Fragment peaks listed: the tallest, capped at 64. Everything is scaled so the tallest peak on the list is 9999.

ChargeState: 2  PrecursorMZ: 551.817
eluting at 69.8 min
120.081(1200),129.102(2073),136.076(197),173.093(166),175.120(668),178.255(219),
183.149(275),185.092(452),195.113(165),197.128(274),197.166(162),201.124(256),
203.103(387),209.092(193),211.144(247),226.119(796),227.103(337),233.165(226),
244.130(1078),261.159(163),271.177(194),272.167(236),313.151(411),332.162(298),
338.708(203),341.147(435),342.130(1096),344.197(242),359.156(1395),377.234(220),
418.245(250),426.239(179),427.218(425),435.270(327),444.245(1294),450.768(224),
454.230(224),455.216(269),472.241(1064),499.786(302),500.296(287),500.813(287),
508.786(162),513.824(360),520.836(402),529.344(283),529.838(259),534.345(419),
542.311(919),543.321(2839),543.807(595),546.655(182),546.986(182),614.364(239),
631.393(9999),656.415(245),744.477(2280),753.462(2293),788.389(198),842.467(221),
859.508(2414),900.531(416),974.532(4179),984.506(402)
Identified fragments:
175.12 → y1 +R
435.27 → y3 +FL
534.35 → y4 +V
631.39 → y5 +P
744.48 → y6 +I
859.51 → y7 +D
974.53 → y8 +D
244.13 → b2 +KD
359.16 → b3 +D
472.24 → b4 +I
271.18 → y2-NH3
418.25 → y3-NH3
614.36 → y5-NH3
226.12 → b2-H2O
227.10 → b2-NH3
341.15 → b3-H2O
342.13 → b3-NH3
454.23 → b4-H2O
455.22 → b4-NH3
444.25 → a4
183.15 → IP-CO internal
197.13 → PV internal
211.14 → IP internal
233.17 → FL-CO internal
261.16 → FL internal
344.20 → PVF internal
120.08 → Imm-F
Candidate sequences:
#1 KDDIPVFLR - very high
Elemental formula: C51H83N13O14; Share of listed intensity explained: 65%; Protein's organism: Homo sapiens; Precursor neutral mass: 1101.619 Da; Order not shown by the fragments: F7-L8

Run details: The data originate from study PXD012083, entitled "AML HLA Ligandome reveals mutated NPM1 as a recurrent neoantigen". Source species: Homo sapiens. Sample conditions: clinical group: acute myeloid leukemia; extract: HLA-bound peptides (immunoprecipitation). No enzymatic digestion preceded the measurement of these peptides. These are HCD spectra.